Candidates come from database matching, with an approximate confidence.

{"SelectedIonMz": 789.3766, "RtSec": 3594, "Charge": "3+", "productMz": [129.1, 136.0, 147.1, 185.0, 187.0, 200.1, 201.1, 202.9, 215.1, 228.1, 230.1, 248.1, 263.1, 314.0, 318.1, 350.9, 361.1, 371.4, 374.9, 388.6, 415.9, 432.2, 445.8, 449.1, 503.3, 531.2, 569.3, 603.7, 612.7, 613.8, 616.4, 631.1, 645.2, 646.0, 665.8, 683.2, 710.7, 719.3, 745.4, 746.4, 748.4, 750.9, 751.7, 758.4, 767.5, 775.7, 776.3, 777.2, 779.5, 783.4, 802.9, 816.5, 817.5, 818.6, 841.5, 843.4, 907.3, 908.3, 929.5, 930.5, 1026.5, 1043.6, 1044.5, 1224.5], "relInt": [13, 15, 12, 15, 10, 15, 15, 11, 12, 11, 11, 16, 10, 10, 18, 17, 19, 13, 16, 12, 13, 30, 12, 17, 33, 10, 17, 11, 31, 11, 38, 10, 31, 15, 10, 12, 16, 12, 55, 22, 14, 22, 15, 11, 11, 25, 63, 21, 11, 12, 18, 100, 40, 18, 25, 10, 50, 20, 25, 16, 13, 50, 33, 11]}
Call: MRENNMMSDDVNLAELAALTK, near certain, 99%
Monoisotopic mass: 2365.1076 Da
Mass error: +0.2 ppm
Share of listed intensity explained: 65%
Backbone bonds with an ion: 15 of 20
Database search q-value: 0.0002
Protein match: Vesicular-fusion protein SEC18 (SEC18, P18759)
Interpreted peaks:
| m/z | ion |
|---|---|
| 147.1 | y1 |
| 248.1 | y2 |
| 361.1 | y3 |
| 432.2 | y4 |
| 503.3 | y5 |
| 616.4 | y6 |
| 745.4 | y7 |
| 816.5 | y8 |
| 929.5 | y9 |
| 1043.6 | y10 |
| 531.2 | b4 |
| 645.2 | b5 |
| 776.3 | b6 |
| 388.6 | b6 2+ |
| 907.3 | b7 |
| 1224.5 | b10 |
| 612.7 | b10 2+ |
| 719.3 | b12 2+ |
| 775.7 | b13 2+ |
| 129.1 | y1-H2O |
| 230.1 | y2-H2O |
| 1026.5 | y10-NH3 |
| 603.7 | b10-H2O 2+ |
| 783.4 | precursor-H2O 3+ |
| 646.0 | b5 isotope |
| 746.4 | y7 isotope |
| 777.2 | b6 isotope |
| 817.5 | y8 isotope |
| 908.3 | b7 isotope |
| 930.5 | y9 isotope |
| 1044.5 | y10 isotope |

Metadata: The material is from Saccharomyces cerevisiae. The study asks whether the conserved aspartic protease Ddi1 helps repair DNA-protein crosslinks in budding yeast. Chromatin from yeast lacking WSS1 and DDI1, complemented with either wild-type DDI1 or the protease-dead ddi1-D220A and treated with hydroxyurea, was compared by SILAC proteomics. Recorded for this sample: material: chromatin fraction. Proteolysis: trypsin. Fragmentation was carried out by HCD, with Orbitrap Fusion as the instrument. Fragment masses are of low resolution, good to about 0.5 m/z.